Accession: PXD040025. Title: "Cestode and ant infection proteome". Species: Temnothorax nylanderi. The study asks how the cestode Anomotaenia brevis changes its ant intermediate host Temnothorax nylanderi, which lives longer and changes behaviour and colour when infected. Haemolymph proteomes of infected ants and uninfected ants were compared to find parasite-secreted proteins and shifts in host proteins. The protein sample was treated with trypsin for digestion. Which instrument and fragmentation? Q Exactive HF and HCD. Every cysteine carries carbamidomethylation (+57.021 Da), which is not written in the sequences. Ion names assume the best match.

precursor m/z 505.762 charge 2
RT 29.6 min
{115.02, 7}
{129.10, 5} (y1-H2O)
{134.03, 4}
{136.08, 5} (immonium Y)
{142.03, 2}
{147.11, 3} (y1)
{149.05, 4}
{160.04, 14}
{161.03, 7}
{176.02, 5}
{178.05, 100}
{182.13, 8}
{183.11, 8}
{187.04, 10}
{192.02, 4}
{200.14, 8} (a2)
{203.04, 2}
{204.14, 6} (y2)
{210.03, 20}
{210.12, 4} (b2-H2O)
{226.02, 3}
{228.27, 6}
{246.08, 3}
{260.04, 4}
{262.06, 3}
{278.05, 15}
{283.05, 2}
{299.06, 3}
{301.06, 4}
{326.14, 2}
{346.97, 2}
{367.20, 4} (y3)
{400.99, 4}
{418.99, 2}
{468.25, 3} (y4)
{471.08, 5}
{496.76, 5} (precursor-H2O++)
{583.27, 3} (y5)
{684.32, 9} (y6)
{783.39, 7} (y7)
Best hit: QVVTDTYGK - very high, 99%
Elemental formula: C44H71N11O16; Backbone bonds with an ion: 7 of 8; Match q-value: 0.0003; Observed mass: 1009.509 Da